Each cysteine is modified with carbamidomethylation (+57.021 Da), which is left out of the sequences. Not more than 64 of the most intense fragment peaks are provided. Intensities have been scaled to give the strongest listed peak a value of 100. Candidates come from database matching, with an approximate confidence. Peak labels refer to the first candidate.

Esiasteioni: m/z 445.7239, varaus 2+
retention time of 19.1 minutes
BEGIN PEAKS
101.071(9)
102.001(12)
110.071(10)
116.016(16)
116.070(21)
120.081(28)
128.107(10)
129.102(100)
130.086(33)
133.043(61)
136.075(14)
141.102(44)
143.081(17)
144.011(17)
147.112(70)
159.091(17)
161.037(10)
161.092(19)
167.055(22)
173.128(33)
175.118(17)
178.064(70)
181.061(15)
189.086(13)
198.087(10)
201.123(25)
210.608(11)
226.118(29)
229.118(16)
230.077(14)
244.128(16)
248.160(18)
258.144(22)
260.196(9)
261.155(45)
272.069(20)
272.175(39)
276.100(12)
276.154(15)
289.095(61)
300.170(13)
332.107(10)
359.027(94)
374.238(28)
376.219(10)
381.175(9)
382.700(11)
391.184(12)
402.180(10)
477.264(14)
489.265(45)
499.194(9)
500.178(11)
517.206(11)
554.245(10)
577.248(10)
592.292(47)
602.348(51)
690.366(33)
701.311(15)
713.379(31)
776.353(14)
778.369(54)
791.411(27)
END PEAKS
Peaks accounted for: 147.112 is y(1) +K, 261.155 is y(2) +N, 374.238 is y(3) +L, 489.265 is y(4) +D, 602.348 is y(5) +I, 289.095 is b(2) +CQ, 402.180 is b(3) +I, 517.206 is b(4) +D, 129.102 is y(1)-H2O, 130.086 is y(1)-NH3, 244.128 is y(2)-NH3, 713.379 is y(6)-NH3, 272.069 is b(2)-NH3, 499.194 is b(4)-H2O, 500.178 is b(4)-NH3, 133.043 is a(1), 101.071 is Q immonium
Plausible peptides:
#1 CQIDLNK (99%)
Modifications: only the fixed ones | Calculated mass: 889.4328 Da | Precursor mass error: +0.6 ppm | Matched intensity: 38% | Bond coverage: 5 of 6 | Protein: Multiple C2 and transmembrane domain-containing protein 1-like isoform X1 (LOC116295532, A0A6P8HV89) | Protein positions: 336-342 | Neutral mass: 889.433 Da

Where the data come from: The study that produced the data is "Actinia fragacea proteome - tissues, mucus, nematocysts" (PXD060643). Derived from Actinia fragacea. Recorded for this sample: material: nematocysts; extract: SDT buffer protein extract, trypsin digest. Enzyme: trypsin. Spectrometer: Q Exactive HF.